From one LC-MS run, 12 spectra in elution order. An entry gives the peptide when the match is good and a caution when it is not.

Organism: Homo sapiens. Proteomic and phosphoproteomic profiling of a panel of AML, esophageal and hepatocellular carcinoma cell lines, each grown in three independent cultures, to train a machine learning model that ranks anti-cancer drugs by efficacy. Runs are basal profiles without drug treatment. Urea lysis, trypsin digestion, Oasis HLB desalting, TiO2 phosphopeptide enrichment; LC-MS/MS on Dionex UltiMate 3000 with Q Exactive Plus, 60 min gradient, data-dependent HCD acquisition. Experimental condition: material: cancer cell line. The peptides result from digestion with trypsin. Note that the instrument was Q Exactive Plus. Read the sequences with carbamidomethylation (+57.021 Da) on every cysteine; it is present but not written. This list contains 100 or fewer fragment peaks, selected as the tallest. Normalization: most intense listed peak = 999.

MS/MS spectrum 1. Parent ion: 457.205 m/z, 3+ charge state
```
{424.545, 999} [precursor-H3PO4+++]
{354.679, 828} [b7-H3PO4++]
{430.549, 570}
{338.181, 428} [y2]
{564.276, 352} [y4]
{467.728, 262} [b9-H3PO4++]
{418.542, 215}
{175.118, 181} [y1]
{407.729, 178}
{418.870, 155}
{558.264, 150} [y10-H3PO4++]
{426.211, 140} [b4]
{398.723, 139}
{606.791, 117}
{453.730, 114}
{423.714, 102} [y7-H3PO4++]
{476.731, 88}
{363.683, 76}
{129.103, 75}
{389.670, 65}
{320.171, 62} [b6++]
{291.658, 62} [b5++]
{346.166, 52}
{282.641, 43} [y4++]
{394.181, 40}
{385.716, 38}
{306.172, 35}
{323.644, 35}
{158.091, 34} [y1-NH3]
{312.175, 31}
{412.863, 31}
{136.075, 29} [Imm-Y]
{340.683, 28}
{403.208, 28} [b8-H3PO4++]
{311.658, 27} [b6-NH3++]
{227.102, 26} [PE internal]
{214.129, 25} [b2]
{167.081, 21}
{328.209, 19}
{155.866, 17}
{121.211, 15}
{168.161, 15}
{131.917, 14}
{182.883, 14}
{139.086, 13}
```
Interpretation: RGPDRGS[Phospho]PEYR - 99%
Monoisotopic mass: 1368.5936 Da
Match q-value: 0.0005
Neutral mass: 1368.593 Da
Stretches of unproven order: R1-G2, P3-D4, P8-E9

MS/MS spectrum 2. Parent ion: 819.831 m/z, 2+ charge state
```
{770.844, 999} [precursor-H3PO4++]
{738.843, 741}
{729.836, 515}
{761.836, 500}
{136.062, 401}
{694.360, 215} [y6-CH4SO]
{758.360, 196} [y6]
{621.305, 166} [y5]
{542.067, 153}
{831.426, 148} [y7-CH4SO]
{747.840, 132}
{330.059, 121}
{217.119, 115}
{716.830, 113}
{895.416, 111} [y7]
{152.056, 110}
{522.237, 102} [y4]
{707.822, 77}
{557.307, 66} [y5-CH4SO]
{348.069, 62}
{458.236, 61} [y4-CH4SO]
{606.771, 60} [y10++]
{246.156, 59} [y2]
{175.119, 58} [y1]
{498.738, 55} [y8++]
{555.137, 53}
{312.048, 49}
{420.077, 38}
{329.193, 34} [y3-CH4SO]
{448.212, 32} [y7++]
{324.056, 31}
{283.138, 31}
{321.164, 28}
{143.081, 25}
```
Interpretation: S[Phospho]TSATDTHHVEM[Oxidation]AR - 60% or STS[Phospho]ATDTHHVEM[Oxidation]AR - 20% or ST[Phospho]SATDTHHVEM[Oxidation]AR - 15%
Neutral mass: 1637.647 Da

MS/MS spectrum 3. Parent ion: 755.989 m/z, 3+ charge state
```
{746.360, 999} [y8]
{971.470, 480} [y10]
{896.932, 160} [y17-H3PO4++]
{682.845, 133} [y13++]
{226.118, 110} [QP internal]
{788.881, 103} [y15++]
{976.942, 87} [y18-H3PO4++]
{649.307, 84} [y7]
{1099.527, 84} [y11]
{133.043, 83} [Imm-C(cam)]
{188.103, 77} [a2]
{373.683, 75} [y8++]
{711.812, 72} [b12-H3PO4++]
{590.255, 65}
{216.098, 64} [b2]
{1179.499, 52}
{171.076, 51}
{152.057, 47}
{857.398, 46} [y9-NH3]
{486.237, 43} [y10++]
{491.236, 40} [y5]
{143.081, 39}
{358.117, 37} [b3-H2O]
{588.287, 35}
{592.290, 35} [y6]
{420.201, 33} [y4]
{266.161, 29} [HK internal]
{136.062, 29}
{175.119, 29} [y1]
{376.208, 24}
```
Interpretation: NTCFS[Phospho]PDHKQPQPGTAGGMR - 99%
Monoisotopic mass: 2264.9456 Da
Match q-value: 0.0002
Neutral mass: 2264.945 Da
Stretches of unproven order: N1-T2, C3-S5, P6-D7, H8-K9, P11-Q12, G17-M19

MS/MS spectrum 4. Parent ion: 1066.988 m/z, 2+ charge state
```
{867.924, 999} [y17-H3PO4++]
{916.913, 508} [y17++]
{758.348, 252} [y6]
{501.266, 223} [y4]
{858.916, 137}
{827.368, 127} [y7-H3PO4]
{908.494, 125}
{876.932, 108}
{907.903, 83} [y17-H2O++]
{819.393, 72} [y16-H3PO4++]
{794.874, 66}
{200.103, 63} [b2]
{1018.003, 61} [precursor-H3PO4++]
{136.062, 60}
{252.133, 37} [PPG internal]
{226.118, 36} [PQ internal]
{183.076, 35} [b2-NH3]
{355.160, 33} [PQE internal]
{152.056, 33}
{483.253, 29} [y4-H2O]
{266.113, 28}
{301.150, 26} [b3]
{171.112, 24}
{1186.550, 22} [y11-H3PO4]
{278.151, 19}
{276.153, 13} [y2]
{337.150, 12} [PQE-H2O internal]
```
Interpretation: AQTPPGPSLSGSKS[Phospho]PCPQEK - 80%
Neutral mass: 2131.961 Da

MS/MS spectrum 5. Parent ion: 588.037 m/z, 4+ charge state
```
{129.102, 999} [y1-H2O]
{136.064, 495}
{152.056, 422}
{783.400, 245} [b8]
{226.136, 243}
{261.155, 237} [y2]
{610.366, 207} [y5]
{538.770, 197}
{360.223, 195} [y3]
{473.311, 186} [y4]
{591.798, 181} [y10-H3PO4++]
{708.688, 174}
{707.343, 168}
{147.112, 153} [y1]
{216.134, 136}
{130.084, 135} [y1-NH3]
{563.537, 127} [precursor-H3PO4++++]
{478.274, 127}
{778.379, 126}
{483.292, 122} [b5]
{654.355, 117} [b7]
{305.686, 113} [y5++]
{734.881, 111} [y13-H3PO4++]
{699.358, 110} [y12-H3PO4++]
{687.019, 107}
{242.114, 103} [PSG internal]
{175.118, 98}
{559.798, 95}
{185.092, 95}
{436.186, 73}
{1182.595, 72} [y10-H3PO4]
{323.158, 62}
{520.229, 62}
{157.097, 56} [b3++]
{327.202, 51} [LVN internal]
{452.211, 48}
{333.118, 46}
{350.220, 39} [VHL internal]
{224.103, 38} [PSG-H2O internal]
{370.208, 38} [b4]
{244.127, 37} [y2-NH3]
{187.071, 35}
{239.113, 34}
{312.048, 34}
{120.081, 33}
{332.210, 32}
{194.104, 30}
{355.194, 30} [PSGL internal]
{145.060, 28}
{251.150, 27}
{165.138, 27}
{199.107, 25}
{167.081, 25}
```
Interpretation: KPSGLNGEASKS[Phospho]QEM[Oxidation]VHLVNK - 95% or KPSGLNGEAS[Phospho]KSQEM[Oxidation]VHLVNK - 5%
Monoisotopic mass: 2348.1196 Da
Neutral mass: 2348.119 Da
Stretches of unproven order: K1-S3, N6-G7, A9-V16

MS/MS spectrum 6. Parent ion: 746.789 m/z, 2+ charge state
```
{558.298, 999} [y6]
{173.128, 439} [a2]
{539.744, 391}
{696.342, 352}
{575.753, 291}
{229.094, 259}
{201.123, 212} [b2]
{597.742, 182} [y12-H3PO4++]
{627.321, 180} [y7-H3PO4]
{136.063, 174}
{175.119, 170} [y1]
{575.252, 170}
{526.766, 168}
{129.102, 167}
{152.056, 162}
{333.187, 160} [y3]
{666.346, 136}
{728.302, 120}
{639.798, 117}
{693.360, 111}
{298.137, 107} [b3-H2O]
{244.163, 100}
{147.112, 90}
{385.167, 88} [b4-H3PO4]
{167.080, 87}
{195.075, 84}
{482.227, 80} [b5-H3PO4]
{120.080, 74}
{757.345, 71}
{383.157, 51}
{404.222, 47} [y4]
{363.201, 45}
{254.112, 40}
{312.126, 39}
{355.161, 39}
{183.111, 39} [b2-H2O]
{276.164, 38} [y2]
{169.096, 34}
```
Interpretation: SLDS[Phospho]PTSS[Phospho]PGAGTR - 95%
Monoisotopic mass: 1491.5644 Da
Neutral mass: 1491.563 Da
Stretches of unproven order: S1-L2, D3-S8, P9-G10

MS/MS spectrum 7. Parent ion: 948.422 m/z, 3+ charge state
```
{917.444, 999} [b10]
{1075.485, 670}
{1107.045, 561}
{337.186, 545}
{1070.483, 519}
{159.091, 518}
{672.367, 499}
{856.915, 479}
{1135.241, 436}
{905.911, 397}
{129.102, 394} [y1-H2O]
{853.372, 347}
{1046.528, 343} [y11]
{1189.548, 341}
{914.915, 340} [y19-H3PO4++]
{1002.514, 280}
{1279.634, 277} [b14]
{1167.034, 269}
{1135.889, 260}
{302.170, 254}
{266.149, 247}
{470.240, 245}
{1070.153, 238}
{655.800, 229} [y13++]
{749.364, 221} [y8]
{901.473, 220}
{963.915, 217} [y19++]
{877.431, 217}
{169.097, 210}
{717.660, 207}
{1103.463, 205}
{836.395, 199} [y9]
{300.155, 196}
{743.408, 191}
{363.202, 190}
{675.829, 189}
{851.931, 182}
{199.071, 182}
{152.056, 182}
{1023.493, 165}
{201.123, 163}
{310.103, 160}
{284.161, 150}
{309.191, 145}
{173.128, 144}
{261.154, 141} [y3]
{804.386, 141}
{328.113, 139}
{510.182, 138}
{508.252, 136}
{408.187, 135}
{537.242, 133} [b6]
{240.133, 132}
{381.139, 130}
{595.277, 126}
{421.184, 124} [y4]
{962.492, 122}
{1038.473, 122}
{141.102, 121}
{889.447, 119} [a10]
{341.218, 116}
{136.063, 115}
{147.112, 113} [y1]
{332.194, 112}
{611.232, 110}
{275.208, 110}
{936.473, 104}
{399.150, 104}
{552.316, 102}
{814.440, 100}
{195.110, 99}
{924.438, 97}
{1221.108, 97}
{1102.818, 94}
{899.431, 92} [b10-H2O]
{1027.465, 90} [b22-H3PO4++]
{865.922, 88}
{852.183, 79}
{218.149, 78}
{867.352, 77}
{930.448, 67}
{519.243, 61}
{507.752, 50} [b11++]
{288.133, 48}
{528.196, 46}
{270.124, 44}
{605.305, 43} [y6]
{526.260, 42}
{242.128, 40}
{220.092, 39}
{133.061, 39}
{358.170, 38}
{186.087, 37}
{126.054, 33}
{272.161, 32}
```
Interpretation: GGPTSHPSPVPPPASS[Phospho]PS[Phospho]PLSGSALCGGK - 65% or GGPTSHPSPVPPPAS[Phospho]SPS[Phospho]PLSGSALCGGK - 15% or GGPTSHPSPVPPPAS[Phospho]S[Phospho]PSPLSGSALCGGK - 10%
Neutral mass: 2842.244 Da

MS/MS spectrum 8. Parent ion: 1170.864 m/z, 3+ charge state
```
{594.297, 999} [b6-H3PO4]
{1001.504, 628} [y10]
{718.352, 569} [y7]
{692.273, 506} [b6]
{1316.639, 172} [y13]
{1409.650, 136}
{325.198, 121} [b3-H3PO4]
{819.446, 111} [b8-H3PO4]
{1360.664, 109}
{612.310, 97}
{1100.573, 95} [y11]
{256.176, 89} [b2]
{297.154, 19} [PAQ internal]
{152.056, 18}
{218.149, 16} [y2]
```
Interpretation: RVS[Phospho]GPDPKPGSNCS[Phospho]PAQSVLSEVPSVPTNGMAK - 60% or RVS[Phospho]GPDPKPGSNCSPAQS[Phospho]VLSEVPSVPTNGMAK - 15% or RVS[Phospho]GPDPKPGS[Phospho]NCSPAQSVLSEVPSVPTNGMAK - 15%
Neutral mass: 3509.570 Da

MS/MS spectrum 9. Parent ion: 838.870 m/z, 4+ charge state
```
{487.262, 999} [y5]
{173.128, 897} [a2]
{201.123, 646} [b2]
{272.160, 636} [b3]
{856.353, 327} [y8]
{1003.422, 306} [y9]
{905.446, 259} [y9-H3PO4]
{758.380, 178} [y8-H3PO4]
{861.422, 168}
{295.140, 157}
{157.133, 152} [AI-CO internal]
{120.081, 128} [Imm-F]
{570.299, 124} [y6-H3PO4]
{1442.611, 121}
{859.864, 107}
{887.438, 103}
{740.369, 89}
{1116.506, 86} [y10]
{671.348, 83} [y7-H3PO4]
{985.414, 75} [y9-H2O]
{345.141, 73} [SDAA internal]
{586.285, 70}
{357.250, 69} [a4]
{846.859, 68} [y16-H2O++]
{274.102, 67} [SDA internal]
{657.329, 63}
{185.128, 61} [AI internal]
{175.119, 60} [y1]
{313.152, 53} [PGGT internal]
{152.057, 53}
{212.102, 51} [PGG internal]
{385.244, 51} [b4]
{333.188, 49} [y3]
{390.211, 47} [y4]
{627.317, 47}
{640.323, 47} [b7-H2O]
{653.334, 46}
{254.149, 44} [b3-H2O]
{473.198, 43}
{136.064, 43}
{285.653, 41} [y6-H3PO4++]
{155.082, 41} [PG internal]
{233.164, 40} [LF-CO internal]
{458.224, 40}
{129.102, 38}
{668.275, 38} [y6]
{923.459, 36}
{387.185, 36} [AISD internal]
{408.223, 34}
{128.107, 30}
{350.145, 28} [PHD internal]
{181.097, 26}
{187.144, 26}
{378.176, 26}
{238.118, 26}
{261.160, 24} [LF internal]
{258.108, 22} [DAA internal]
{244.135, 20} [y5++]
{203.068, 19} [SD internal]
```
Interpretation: TVAISDAAQLPHDYCTT[Phospho]PGGTLFSTT[Phospho]PGGTR - 50% or TVAIS[Phospho]DAAQLPHDYCTTPGGTLFSTT[Phospho]PGGTR - 20% or TVAISDAAQLPHDYCT[Phospho]TPGGTLFSTT[Phospho]PGGTR - 15% or TVAISDAAQLPHDY[Phospho]CTTPGGTLFSTT[Phospho]PGGTR - 5%
Neutral mass: 3351.451 Da

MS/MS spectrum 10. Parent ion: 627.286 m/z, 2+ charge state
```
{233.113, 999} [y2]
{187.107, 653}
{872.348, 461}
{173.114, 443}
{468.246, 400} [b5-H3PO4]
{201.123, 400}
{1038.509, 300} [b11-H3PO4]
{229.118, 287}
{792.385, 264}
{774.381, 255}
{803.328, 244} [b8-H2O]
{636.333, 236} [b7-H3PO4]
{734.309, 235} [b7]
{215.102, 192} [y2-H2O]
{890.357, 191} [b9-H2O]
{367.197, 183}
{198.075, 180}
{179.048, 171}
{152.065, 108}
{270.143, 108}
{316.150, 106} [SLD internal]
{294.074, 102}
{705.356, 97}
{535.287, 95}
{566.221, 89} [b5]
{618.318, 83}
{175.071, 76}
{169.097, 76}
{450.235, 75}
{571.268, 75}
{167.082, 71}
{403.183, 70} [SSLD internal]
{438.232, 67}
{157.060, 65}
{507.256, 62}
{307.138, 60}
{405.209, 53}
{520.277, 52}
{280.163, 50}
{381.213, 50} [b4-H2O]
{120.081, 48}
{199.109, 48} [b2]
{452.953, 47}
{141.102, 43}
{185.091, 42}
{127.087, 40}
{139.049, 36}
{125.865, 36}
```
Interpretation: TPSLS[Phospho]PASSLDV - 70% or TPS[Phospho]LSPASSLDV - 15%
Neutral mass: 1252.557 Da

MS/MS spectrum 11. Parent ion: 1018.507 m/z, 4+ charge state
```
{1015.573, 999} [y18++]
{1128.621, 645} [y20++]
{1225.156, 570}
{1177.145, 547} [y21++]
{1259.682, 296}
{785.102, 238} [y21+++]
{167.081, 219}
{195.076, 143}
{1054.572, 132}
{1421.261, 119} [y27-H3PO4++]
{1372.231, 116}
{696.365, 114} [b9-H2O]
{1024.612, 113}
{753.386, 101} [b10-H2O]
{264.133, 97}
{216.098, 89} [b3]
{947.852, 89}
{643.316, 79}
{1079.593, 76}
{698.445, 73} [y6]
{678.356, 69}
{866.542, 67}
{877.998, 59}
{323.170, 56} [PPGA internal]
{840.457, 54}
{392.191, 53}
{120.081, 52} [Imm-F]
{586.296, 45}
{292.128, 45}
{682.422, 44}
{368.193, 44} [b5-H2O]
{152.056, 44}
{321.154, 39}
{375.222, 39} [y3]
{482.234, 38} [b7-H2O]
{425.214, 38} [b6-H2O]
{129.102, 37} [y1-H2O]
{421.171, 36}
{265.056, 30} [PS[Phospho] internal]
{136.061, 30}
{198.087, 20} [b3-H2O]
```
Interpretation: GGTLGGGTLGPPS[Phospho]PPGAPS[Phospho]PPEPGGEIELVFRPHPLLVEK - 35% or GGTLGGGT[Phospho]LGPPSPPGAPS[Phospho]PPEPGGEIELVFRPHPLLVEK - 10% or GGTLGGGT[Phospho]LGPPS[Phospho]PPGAPSPPEPGGEIELVFRPHPLLVEK - 5%
Neutral mass: 4069.999 Da

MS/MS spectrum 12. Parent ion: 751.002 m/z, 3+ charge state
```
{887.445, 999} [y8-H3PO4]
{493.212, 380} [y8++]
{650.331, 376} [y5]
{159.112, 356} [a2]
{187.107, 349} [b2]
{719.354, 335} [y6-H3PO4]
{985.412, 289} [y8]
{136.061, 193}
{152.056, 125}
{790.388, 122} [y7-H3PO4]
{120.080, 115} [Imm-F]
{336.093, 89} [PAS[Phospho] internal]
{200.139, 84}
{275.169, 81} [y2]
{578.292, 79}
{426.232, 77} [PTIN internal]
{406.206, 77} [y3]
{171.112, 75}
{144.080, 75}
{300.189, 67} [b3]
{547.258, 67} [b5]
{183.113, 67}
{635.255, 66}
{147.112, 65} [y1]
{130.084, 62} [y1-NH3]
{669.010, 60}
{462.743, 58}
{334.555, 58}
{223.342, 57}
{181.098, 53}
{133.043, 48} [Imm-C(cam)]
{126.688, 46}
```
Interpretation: SVLCST[Phospho]PTINIPAS[Phospho]PFMQK - 65% or SVLCSTPT[Phospho]INIPAS[Phospho]PFMQK - 15% or SVLCS[Phospho]TPTINIPAS[Phospho]PFMQK - 15%
Neutral mass: 2249.984 Da